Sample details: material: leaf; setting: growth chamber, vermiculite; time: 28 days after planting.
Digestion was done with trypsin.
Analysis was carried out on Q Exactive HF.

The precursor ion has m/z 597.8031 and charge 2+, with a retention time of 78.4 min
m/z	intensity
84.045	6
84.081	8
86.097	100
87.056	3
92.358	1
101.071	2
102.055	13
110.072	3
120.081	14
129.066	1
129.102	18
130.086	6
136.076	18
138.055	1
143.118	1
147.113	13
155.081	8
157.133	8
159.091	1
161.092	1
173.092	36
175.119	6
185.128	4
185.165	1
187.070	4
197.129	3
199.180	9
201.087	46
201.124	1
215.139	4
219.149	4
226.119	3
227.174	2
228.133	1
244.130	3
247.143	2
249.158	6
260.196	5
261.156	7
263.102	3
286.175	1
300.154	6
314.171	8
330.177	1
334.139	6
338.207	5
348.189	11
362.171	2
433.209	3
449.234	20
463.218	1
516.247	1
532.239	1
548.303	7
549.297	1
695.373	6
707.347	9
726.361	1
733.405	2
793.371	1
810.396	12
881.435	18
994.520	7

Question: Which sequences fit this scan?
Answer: AEIADFVTSNK, probability 99%

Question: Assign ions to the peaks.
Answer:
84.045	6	imm(E-H2O)
84.081	8	imm(K-NH3)
86.097	100	imm(L/I)
87.056	3	imm(N)
92.358	1	unknown
101.071	2	unknown
102.055	13	imm(E)
110.072	3	unknown
120.081	14	imm(F)
129.066	1	unknown
129.102	18	y1-H2O
130.086	6	y1-NH3
136.076	18	unknown
138.055	1	unknown
143.118	1	unknown
147.113	13	y1
155.081	8	unknown
157.133	8	internal-IA-CO
159.091	1	unknown
161.092	1	unknown
173.092	36	a2
175.119	6	unknown
185.128	4	internal-IA
185.165	1	unknown
187.070	4	internal-AD
197.129	3	unknown
199.180	9	unknown
201.087	46	b2
201.124	1	internal-VT
215.139	4	unknown
219.149	4	internal-FV-CO
226.119	3	unknown
227.174	2	unknown
228.133	1	unknown
244.130	3	y2-NH3
247.143	2	internal-FV
249.158	6	unknown
260.196	5	unknown
261.156	7	y2
263.102	3	internal-DF
286.175	1	a3
300.154	6	internal-IAD
314.171	8	b3
330.177	1	y3-H2O
334.139	6	internal-ADF
338.207	5	unknown
348.189	11	y3
362.171	2	internal-DFV
433.209	3	internal-ADFV
449.234	20	y4
463.218	1	internal-DFVT
516.247	1	unknown
532.239	1	unknown
548.303	7	y5
549.297	1	unknown
695.373	6	y6
707.347	9	unknown
726.361	1	unknown
733.405	2	unknown
793.371	1	y7-NH3
810.396	12	y7
881.435	18	y8
994.520	7	y9

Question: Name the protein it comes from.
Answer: Protein disulfide-isomerase (LOC100790223, I1LL59), residues 302 to 312 (shared; other genes: 1).

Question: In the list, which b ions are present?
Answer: b2 and b3.